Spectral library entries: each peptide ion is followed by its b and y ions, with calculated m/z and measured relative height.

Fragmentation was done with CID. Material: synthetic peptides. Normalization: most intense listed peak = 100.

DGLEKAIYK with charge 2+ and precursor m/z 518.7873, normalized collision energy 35
147.113 <2> = y1
173.056 <2> = b2
247.652 <1> = y4^2+
286.140 <5> = b3
310.176 <20> = y2
376.221 <3> = y6^2+
415.182 <7> = b4
423.260 <6> = y3
432.763 <12> = y7^2+
445.735 <3> = b8^2+
461.274 <100> = y8^2+
494.297 <17> = y4
543.277 <4> = b5
614.314 <8> = b6
622.392 <23> = y5
727.398 <19> = b7
751.435 <28> = y6
864.519 <2> = y7
890.462 <18> = b8

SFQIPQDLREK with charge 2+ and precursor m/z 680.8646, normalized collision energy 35
235.108 <4> = b2
363.166 <19> = b3
432.257 <3> = y3
443.243 <4> = y7^2+
476.250 <10> = b4
499.785 <2> = y8^2+
545.341 <13> = y4
563.814 <7> = y9^2+
637.349 <1> = y10^2+
660.367 <3> = y5
788.426 <2> = y6
816.389 <3> = b7
885.479 <100> = y7
998.563 <9> = y8
1085.574 <1> = b9
1126.621 <1> = y9
1214.616 <2> = b10

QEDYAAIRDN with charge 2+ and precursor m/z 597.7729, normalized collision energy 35
248.088 <7> = y2
258.108 <4> = b2
373.135 <15> = b3
404.189 <100> = y3
469.222 <5> = y8^2+
474.233 <8> = b8^2+
517.273 <62> = y4
531.746 <24> = b9^2+
533.744 <5> = y9^2+
536.199 <27> = b4
588.310 <68> = y5
607.236 <13> = b5
659.347 <72> = y6
678.273 <35> = b6
791.357 <57> = b7
822.410 <26> = y7
937.437 <15> = y8
947.458 <25> = b8
1062.485 <15> = b9
1066.480 <1> = y9

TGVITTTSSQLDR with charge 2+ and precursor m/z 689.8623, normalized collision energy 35
258.145 <24> = b3
290.146 <9> = y2
353.180 <2> = y6^2+
371.229 <14> = b4
403.230 <12> = y3
454.228 <14> = y8^2+
472.277 <15> = b5
504.751 <2> = y9^2+
531.289 <15> = y4
561.293 <15> = y10^2+
573.324 <9> = b6
610.828 <5> = y11^2+
618.321 <33> = y5
639.338 <7> = y12^2+
674.372 <7> = b7
705.353 <56> = y6
761.404 <7> = b8
806.400 <61> = y7
848.436 <3> = b9
907.448 <75> = y8
976.495 <7> = b10
1008.496 <100> = y9
1089.579 <8> = b11
1121.580 <32> = y10
1204.606 <6> = b12

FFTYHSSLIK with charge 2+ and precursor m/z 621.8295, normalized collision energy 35
260.197 <5> = y2
295.144 <18> = b2
342.706 <8> = y6^2+
373.281 <3> = y3
396.192 <14> = b3
424.237 <4> = y7^2+
460.313 <8> = y4
474.761 <62> = y8^2+
547.345 <31> = y5
548.295 <40> = y9^2+
559.255 <2> = b4
684.404 <49> = y6
696.314 <14> = b5
783.346 <5> = b6
847.467 <47> = y7
870.378 <3> = b7
948.515 <100> = y8
983.462 <17> = b8
1095.583 <4> = y9
1096.546 <31> = b9

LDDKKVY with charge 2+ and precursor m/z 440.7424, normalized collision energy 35
182.081 <31> = y1
229.118 <17> = b2
269.173 <6> = y4^2+
281.150 <8> = y2
326.687 <100> = y5^2+
344.145 <8> = b3
350.205 <15> = b6^2+
384.200 <34> = y6^2+
409.245 <10> = y3
472.240 <6> = b4
537.340 <15> = y4
600.335 <11> = b5
652.366 <36> = y5
699.404 <36> = b6
767.393 <16> = y6

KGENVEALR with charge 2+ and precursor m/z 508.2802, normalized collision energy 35
175.119 <9> = y1
186.124 <3> = b2
288.203 <4> = y2
315.166 <6> = b3
359.240 <27> = y3
429.209 <2> = b4
488.283 <36> = y4
528.278 <5> = b5
587.351 <19> = y5
657.320 <10> = b6
701.394 <30> = y6
728.357 <5> = b7
830.437 <21> = y7
841.441 <12> = b8
887.458 <100> = y8

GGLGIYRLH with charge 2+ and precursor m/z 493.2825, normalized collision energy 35
156.077 <11> = y1
228.134 <3> = b3
269.161 <4> = y2
285.156 <14> = b4
351.208 <6> = y5^2+
379.719 <43> = y6^2+
398.240 <11> = b5
415.748 <3> = b8^2+
425.262 <13> = y3
436.261 <31> = y7^2+
464.772 <7> = y8^2+
561.303 <3> = b6
588.325 <100> = y4
701.409 <18> = y5
717.404 <10> = b7
758.431 <35> = y6
830.488 <38> = b8

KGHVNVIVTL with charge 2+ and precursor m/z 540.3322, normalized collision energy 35
233.150 <31> = y2
332.218 <6> = y3
374.727 <5> = b7^2+
422.251 <3> = b4
424.261 <24> = b8^2+
445.302 <3> = y4
474.785 <100> = b9^2+
476.285 <2> = y9^2+
635.362 <8> = b6
748.446 <22> = b7
847.515 <63> = b8
948.562 <5> = b9